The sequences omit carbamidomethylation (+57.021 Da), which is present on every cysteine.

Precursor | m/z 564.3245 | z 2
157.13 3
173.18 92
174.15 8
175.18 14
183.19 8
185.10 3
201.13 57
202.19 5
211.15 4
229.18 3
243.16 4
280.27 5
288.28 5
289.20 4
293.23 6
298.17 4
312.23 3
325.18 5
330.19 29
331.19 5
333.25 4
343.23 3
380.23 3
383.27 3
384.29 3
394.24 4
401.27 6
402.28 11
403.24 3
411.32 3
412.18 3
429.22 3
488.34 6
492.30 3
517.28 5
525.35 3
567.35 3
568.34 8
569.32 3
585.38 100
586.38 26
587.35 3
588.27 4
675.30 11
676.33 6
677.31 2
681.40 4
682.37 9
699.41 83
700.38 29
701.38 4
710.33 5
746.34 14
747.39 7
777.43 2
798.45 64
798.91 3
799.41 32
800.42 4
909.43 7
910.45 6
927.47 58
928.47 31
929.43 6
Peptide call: SLEVNPSLIR
Probability correct: 99%
Modified residues: none; Elemental formula: C49H86N14O16; Monoisotopic mass: 1126.6346 Da; Protein: DUF3318 domain-containing protein (Tery_1525, Q115L6); Position in protein: 49-58; Stretches of unproven order: S1-L2, S7-L8
Ions assigned: 157.13 y1-H2O | 173.18 a2 | 175.18 y1 | 183.19 b2-H2O | 201.13 b2 | 288.28 y2 | 293.23 y5++ | 312.23 b3-H2O | 330.19 b3 | 383.27 y3-H2O | 384.29 y3-NH3 | 411.32 b4-H2O | 429.22 b4 | 488.34 y4 | 525.35 b5-H2O | 567.35 y5-H2O | 568.34 y5-NH3 | 569.32 y5-NH3 isotope | 585.38 y5 | 586.38 y5 isotope | 681.40 y6-H2O | 682.37 y6-NH3 | 699.41 y6 | 700.38 y6 isotope | 710.33 b7-NH3 | 798.45 y7 | 909.43 y8-H2O | 927.47 y8 | 928.47 y8 isotope

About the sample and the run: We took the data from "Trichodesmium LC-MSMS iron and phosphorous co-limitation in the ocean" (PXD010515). Taxon: Trichodesmium erythraeum IMS101. For digestion, trypsin was used. Tandem mass spectra were obtained on Orbitrap Fusion. MS2 resolution: low (0.5 m/z tolerance).